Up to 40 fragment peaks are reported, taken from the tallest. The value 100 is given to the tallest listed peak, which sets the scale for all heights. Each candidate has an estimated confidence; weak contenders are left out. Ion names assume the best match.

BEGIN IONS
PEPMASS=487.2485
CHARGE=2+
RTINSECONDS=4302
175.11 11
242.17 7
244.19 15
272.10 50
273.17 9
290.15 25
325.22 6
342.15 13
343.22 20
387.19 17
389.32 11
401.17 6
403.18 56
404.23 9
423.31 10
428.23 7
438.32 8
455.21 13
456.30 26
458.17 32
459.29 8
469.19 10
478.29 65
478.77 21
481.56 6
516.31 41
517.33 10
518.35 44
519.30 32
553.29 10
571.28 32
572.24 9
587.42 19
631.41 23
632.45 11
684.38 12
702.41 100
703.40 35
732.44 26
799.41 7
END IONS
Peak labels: 175.11 (y_1 +R), 290.15 (y_2 +D), 403.18 (y_3 +L), 516.31 (y_4 +I), 587.42 (y_5 +A), 702.41 (y_6 +D), 401.17 (y_7 2+ +V), 272.10 (b_3 +DGV), 387.19 (b_4 +D), 458.17 (b_5 +A), 571.28 (b_6 +I), 684.38 (b_7 +L), 799.41 (b_8 +D), 553.29 (b_6-H2O), 244.19 (a_3), 478.29 (parent-H2O 2+), 404.23 (y_3 isotope), 459.29 (b_5 isotope), 517.33 (y_4 isotope), 572.24 (b_6 isotope), 703.40 (y_6 isotope)
Potential peptides:
  DGVDAILDR (almost certain)
PTMs: none
Calculated monoisotopic mass: 972.4876 Da
Explained intensity: 65%
Backbone bonds with an ion: 7 of 8
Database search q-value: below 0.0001
Protein: tyrosine--tRNA ligase (AB1Y20_013694, A0AB34IGG9)
Protein positions: 721-729
Organism: Prymnesium parvum
Precursor neutral mass: 972.482 Da
Stretches of unproven order: D1-G2

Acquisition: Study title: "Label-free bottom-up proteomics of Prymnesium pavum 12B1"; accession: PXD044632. Taxonomy: Prymnesium parvum. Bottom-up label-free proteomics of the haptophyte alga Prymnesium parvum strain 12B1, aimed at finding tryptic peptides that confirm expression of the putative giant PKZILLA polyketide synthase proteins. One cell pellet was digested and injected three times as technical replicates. Sample conditions: strain: 12B1; material: lyophilized cell pellet; extract: tryptic peptides (urea/SDS lysate). Proteins were cut into peptides with trypsin. The measurements used Orbitrap Fusion as the mass spectrometer and CID for fragmentation. Fragment masses are of low resolution, good to about 0.5 m/z.